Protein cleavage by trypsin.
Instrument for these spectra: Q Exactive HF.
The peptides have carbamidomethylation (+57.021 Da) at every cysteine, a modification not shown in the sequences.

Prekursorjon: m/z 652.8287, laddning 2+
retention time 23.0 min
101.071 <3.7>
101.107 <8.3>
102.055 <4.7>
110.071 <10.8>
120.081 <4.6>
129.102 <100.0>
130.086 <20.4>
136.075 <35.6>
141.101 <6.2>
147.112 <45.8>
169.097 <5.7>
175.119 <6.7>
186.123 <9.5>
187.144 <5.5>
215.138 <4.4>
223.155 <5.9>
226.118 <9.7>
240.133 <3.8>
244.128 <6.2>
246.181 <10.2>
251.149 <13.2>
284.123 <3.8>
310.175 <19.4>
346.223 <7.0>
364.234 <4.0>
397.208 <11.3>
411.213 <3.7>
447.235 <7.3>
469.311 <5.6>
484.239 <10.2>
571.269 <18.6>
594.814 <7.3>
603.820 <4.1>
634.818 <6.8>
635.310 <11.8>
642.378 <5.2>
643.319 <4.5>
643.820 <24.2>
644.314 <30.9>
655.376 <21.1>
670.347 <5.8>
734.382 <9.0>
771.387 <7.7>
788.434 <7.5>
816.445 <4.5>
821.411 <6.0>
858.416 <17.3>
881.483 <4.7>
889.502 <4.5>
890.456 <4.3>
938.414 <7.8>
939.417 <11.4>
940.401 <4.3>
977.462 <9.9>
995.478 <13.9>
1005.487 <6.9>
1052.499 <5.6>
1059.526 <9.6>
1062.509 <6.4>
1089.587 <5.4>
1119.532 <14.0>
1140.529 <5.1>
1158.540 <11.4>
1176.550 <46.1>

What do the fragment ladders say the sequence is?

Precursor m/z 652.8287 at 2+ works out to 1303.643 Da neutral mass.

Here is the y series, read from the C-terminus and starting from water plus a proton (19.018):
y1 147.112: +128.094 = K
y2 310.175: +163.063 = Y
y3 397.208: +87.033 = S
y4 484.239: +87.031 = S
y5 571.269: +87.030 = S
y7 771.387: +200.118 = perhaps L/I + S, or T + V (order unknown)
y8 858.416: +87.029 = S
y9 1005.487: +147.071 = F
y10 1062.509: +57.022 = G
y11 1119.532: +57.023 = G
y12 1176.550: +57.018 = G
From the final y ion to the full peptide (MH+): 128.10 = K

b-ion series, N-terminus onward, starting at 1.007 (a proton):
b2 186.123: +185.116 = perhaps G + K (order unknown)
b? 447.235: +261.112 = perhaps F + N (order unknown)
b? 635.310: +188.075 = perhaps G + M, or S + T (order unknown)
b? 734.382: +99.072 = V
b? 821.411: +87.029 = S
b? 995.478: +174.067 = tentatively S + S
b? 1158.540: +163.062 = Y
Difference between MH+ less water and the last b ion: 128.10 = K

Between the cleavages of b 635.310 and y 771.387, by the precursor mass: 101.04 = T

The spectrum is assigned to KGGGFSTVSSSYK, calculated mass 1303.641 Da.

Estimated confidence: firm
Explained peaks:
ion	m/z
a1	101.11
imm(F)	120.08
y1-H2O	129.10
y1-NH3	130.09
imm(Y)	136.08
y1	147.11
b2-NH3	169.10
b2	186.12
b3-NH3	226.12
y2	310.18
y3	397.21
b9²⁺	411.21
b5	447.24
y4	484.24
y5	571.27
b7	635.31
prec-H2O²⁺	643.82
prec-NH3²⁺	644.31
b8	734.38
y7	771.39
b9	821.41
y8	858.42
b11-H2O	977.46
b11	995.48
y9	1005.49
y10	1062.51
y11	1119.53
b12-H2O	1140.53
b12	1158.54
y12	1176.55